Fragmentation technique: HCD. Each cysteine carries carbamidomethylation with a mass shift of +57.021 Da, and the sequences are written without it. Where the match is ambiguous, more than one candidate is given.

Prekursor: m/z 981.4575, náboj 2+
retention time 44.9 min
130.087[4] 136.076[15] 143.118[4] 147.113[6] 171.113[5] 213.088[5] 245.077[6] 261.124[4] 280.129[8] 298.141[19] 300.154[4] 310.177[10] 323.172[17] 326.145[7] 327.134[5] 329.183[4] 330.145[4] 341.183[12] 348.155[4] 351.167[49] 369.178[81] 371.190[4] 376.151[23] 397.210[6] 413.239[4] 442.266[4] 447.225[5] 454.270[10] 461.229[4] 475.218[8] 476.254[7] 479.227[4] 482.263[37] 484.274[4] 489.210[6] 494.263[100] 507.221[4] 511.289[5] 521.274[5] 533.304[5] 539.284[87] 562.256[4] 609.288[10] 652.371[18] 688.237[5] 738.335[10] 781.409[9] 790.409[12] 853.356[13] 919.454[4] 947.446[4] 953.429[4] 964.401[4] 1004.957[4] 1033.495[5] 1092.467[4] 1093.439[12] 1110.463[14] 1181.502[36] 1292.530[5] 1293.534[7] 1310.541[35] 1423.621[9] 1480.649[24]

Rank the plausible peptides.
#1 [Gln->pyro-Glu]-QVSALGLEAQEDEDPSYK (very strong)

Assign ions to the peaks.
| m/z | ion |
|---|---|
| 130.087 | y1-NH3 |
| 136.076 | Y immonium |
| 143.118 | int. LG-CO |
| 147.113 | y1 |
| 171.113 | int. LG |
| 213.088 | int. DP |
| 245.077 | int. ED |
| 280.129 | b3-H2O |
| 298.141 | b3 |
| 300.154 | int. GLE |
| 310.177 | y2 |
| 329.183 | int. SALG |
| 330.145 | int. PSY-H2O |
| 341.183 | a4 |
| 348.155 | int. PSY |
| 351.167 | b4-H2O |
| 369.178 | b4 |
| 397.210 | y3 |
| 413.239 | int. LGLE |
| 454.270 | a5 |
| 476.254 | y4-H2O |
| 482.263 | b5 |
| 494.263 | y4 |
| 511.289 | a6 |
| 521.274 | b6-H2O |
| 539.284 | b6 |
| 609.288 | y5 |
| 652.371 | b7 |
| 738.335 | y6 |
| 781.409 | b8 |
| 853.356 | y7 |
| 964.401 | y8-H2O |
| 1093.439 | y9-NH3 |
| 1110.463 | y9 |
| 1181.502 | y10 |
| 1292.530 | y11-H2O |
| 1293.534 | y11-H2O isotope |
| 1310.541 | y11 |
| 1423.621 | y12 |
| 1480.649 | y13 |

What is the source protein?
Rho guanine nucleotide exchange factor 35 (ARHGEF35, A5YM69), residues 32 to 49 (other genes whose proteins hold it: 1).